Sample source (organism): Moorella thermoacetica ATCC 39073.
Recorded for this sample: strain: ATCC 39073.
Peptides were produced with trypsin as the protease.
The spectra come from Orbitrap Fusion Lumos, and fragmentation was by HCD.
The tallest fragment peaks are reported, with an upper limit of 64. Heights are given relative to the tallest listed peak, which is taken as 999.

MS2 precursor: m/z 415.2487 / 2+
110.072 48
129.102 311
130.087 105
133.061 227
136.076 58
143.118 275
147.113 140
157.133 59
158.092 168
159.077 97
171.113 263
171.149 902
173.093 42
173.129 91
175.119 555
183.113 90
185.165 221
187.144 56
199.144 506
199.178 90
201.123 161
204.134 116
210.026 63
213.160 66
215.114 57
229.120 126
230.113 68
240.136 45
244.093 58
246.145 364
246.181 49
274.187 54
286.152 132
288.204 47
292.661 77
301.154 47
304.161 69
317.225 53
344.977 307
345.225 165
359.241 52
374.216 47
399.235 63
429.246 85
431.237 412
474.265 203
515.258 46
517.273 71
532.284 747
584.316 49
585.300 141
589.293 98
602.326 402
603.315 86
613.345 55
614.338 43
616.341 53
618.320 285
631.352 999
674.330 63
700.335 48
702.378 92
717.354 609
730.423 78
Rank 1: VVVTGAAGR [confident]
PTMs: none
Chemical formula: C35H64N12O11
Error: +1.3 ppm
Share of listed intensity explained: 47%
Bond coverage: 6 of 8
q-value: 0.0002
Assignments:
158.092 → y1-NH3
159.077 → internal-TG
171.149 → a2
173.129 → internal-VT-CO
175.119 → y1
183.113 → internal-VT-H2O
199.144 → b2
201.123 → internal-VT
215.114 → y2-NH3
230.113 → internal-TGA
286.152 → y3-NH3
301.154 → internal-TGAA
374.216 → y4
431.237 → y5
515.258 → y6-NH3
532.284 → y6
613.345 → y7-H2O
631.352 → y7
730.423 → y8